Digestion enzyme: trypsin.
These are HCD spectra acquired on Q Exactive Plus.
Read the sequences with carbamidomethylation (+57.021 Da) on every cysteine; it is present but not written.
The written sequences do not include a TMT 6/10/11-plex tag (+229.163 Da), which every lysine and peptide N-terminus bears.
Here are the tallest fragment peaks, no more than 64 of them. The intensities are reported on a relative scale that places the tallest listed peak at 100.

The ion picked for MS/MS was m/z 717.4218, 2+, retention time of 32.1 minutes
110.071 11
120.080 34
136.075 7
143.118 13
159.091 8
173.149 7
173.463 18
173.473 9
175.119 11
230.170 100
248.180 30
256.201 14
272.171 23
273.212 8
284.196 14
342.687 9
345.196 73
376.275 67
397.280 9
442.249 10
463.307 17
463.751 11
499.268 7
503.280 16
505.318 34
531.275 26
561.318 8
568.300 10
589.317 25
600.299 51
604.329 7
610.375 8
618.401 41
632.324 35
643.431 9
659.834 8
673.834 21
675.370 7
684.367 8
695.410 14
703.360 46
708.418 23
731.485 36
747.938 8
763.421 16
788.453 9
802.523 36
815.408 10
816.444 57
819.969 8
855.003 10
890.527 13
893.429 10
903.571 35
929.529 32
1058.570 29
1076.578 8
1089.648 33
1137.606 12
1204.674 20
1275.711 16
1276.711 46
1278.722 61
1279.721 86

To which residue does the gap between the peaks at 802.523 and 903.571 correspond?
Spacing 101.048 -> threonine (T), residue mass 101.048.

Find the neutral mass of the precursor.
A neutral mass of 1432.829 Da follows from (m/z − 1.00728) × 2.

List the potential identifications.
DWTALLEK
How sure: high
Other possibilities: none in contention

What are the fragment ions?
159.091 (immonium W) | 230.170 (intact tag) | 345.196 (b1) | 376.275 (y1) | 503.280 (a2) | 505.318 (y2) | 531.275 (b2) | 604.329 (a3) | 618.401 (y3) | 632.324 (b3) | 675.370 (a4) | 703.360 (b4) | 708.418 (p-H2O++) | 731.485 (y4) | 788.453 (a5) | 802.523 (y5) | 816.444 (b5) | 903.571 (y6) | 929.529 (b6) | 1058.570 (b7) | 1089.648 (y7)

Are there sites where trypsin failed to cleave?
Zero.

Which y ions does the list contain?
y1, y2, y3, y4, y5, y6 and y7.